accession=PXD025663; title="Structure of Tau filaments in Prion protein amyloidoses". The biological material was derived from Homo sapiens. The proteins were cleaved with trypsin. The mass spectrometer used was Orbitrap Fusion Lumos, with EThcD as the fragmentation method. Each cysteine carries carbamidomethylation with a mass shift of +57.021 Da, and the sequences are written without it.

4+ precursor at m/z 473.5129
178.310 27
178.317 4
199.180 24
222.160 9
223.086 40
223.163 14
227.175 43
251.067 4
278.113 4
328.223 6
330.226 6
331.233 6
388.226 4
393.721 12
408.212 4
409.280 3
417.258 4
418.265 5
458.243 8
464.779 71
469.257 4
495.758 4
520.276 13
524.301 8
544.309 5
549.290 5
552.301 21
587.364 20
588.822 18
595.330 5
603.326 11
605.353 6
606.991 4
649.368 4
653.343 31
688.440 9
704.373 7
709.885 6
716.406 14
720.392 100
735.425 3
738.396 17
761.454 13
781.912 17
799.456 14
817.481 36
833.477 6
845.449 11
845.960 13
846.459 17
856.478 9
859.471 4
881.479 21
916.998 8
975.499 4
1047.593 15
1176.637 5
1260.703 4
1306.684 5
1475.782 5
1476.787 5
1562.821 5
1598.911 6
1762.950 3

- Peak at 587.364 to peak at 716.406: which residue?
  The residue mass of glutamate (E) is 129.043, which matches the gap of 129.042.

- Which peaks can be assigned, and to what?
  278.113 [b2+] | 330.226 [z3+] | 331.233 [z3+H+] | 417.258 [z4+] | 418.265 [z4+H+] | 469.257 [prec-NH3++++] | 495.758 [y9++] | 524.301 [c8++] | 552.301 [y10++] | 587.364 [z6+] | 588.822 [c9++] | 649.368 [c5+] | 653.343 [c10++] | 709.885 [c11++] | 716.406 [z7+] | 735.425 [z13++] | 738.396 [c12++] | 781.912 [c13++] | 799.456 [z14++] | 845.449 [z8+] | 845.960 [c14++] | 846.459 [z8+H+] | 856.478 [z15++] | 881.479 [c15++] | 975.499 [z9+H+] | 1047.593 [c8+] | 1176.637 [c9+] | 1475.782 [c12+] | 1476.787 [c12+ M+1] | 1562.821 [c13+] | 1598.911 [z14+H+]

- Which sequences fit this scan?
    YNQLLRIEEELGSKAK (confidence 99%)

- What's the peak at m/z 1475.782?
  The peak at m/z 1475.782 is the ion c12+, which here means the first 12 residues (YNQLLRIEEELG), charge 1+.

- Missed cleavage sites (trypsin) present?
  Total missed: 2 (after R6 and K14).

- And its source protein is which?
  Alpha-enolase (ENO1, P06733), residues 407 to 422.